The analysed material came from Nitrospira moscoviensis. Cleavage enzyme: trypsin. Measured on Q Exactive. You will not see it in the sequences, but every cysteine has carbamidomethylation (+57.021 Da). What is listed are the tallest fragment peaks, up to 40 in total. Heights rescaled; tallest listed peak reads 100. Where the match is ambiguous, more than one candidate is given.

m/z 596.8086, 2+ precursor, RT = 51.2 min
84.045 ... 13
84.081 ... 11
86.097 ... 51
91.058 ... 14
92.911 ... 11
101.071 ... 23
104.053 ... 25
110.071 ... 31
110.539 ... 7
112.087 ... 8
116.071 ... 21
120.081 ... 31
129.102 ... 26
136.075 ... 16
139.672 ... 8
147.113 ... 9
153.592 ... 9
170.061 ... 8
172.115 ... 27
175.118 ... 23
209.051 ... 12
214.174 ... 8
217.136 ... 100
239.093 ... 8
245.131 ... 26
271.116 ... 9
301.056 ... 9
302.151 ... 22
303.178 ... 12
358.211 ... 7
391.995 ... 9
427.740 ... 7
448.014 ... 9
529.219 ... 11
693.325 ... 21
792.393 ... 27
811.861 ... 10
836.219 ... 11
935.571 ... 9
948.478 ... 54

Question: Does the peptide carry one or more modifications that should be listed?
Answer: No, nothing to report.

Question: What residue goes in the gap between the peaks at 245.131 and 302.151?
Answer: Between the peaks lies a gap of 57.020, matching glycine (G), for which the residue mass is 57.021.

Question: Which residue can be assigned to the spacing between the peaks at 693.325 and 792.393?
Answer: With a residue mass of 99.068, valine (V) matches the gap of 99.068.

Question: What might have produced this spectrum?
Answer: {"MIGVVFNEQR": "99%"}

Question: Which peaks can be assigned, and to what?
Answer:
| m/z | ion |
|---|---|
| 217.136 | a2 |
| 948.478 | y8 |
| 86.097 | immonium L/I |
| 120.081 | immonium F |
| 792.393 | y6 |
| 245.131 | b2 |
| 104.053 | immonium M |
| 101.071 | immonium Q |
| 175.118 | y1 |
| 302.151 | b3 |
| 693.325 | y5 |
| 84.045 | immonium E-H2O |
| 303.178 | y2 |
| 112.087 | immonium R-NH3 |

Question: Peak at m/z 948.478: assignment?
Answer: m/z 948.478 is assigned as y8, that is, the last 8 residues (GVVFNEQR), charge 1+.

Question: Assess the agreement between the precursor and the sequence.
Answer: Calculation gives m/z 596.8108, hence an error of -3.7 ppm.

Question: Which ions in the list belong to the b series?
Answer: b2 and b3.